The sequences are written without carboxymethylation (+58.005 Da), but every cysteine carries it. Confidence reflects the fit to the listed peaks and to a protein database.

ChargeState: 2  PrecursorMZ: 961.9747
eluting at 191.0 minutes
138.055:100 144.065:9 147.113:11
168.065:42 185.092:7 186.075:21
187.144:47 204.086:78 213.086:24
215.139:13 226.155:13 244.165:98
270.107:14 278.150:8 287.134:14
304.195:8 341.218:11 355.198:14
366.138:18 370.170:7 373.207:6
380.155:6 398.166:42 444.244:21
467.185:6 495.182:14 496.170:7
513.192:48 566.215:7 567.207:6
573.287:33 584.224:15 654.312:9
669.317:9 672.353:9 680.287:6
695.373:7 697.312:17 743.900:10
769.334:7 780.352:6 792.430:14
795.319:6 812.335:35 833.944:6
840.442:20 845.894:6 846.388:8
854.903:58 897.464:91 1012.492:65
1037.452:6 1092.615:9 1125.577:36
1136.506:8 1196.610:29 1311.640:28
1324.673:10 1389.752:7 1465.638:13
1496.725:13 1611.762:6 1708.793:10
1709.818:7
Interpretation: TLPN[Deamidated]GQDALDGPAVEAEPK
Confidence: 98%
PTMs: deamidation on N4
Precursor error: +4.1 ppm
Intensity explained: 57%
Source protein: Plectin (PLEC, A0A5F4WBT7)
Location: 2630-2648
Measured neutral mass: 1921.935 Da
Residues the ladder does not order: T1-L2, P3-N4, G5-Q6, P12-A13
Fragment matches: 147.113 (y1) | 185.092 (int. PN[Deamidated]-CO) | 187.144 (a2) | 213.086 (int. PN[Deamidated]) | 215.139 (b2) | 226.155 (y2-H2O) | 244.165 (y2) | 270.107 (int. PN[Deamidated]G) | 355.198 (y3-H2O) | 373.207 (y3) | 398.166 (int. PN[Deamidated]GQ) | 444.244 (y4) | 513.192 (int. PN[Deamidated]GQD) | 573.287 (y5) | 672.353 (y6) | 780.352 (b8-H2O) | 840.442 (y8) | 845.894 (y17-H2O^2) | 846.388 (y17-NH3^2) | 854.903 (y17^2) | 897.464 (y9) | 1012.492 (y10) | 1125.577 (y11) | 1196.610 (y12) | 1311.640 (y13) | 1496.725 (y15) | 1708.793 (y17)

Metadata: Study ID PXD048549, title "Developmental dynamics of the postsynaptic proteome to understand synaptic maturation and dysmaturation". The study covers Callithrix jacchus and Mus musculus. Sample conditions: health: normal; time: adult; extract: postsynaptic density fraction. The digesting enzyme was trypsin. Acquired on Q Exactive HF-X with HCD.